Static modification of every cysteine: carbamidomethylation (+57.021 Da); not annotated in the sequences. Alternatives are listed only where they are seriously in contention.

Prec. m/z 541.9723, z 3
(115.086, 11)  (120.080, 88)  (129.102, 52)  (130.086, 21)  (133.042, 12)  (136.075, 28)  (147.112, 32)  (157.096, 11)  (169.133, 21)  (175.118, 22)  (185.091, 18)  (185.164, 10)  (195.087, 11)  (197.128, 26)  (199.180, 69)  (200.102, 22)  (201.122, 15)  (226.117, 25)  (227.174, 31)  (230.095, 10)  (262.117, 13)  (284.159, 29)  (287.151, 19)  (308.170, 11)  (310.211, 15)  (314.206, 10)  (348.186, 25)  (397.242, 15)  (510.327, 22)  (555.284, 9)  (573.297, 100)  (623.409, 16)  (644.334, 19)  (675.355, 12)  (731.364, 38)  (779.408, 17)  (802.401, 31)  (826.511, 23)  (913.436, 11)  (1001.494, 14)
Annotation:
m/z 129.10: y1-H2O+
m/z 130.09: y1-NH3+
m/z 147.11: y1+
m/z 157.10: int(SP-CO)
m/z 169.13: int(PV-CO)
m/z 185.09: int(SP)
m/z 197.13: int(PV)
m/z 199.18: a2+
m/z 200.10: int(AQ)
m/z 201.12: int(LS)
m/z 226.12: int(PQ)
m/z 227.17: b2+
m/z 284.16: int(SPV)
m/z 287.15: y5++
m/z 310.21: int(PVI)
m/z 314.21: b3+
m/z 348.19: y3+
m/z 397.24: int(LSPV)
m/z 510.33: b5+
m/z 555.28: y5-H2O+
m/z 573.30: y5+
m/z 623.41: b6+
m/z 644.33: y6+
m/z 731.36: y7+
m/z 802.40: y8+
m/z 913.44: y9-NH3+
m/z 1001.49: y10+
Potential peptides: {"LLSPVIAQASAPQSNK": "99%"}
Modified residues: none | Calculated monoisotopic mass: 1622.8992 Da | Error: -2.5 ppm | Share of listed intensity explained: 73% | Bond coverage: 10 of 15 | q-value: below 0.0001 | Protein: Nuclear pore complex protein Nup93 (NUP93, A0A671V5B0) | Measured neutral mass: 1622.895 Da | Residues the ladder does not order: P4-V5, A7-Q8, P12-Q13, S14-N15

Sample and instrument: Source organism: Sparus aurata. Recorded for this sample: material: skin mucus; treatment: repeated net-handling. The proteins were cleaved with trypsin. The measurements were made on Q Exactive.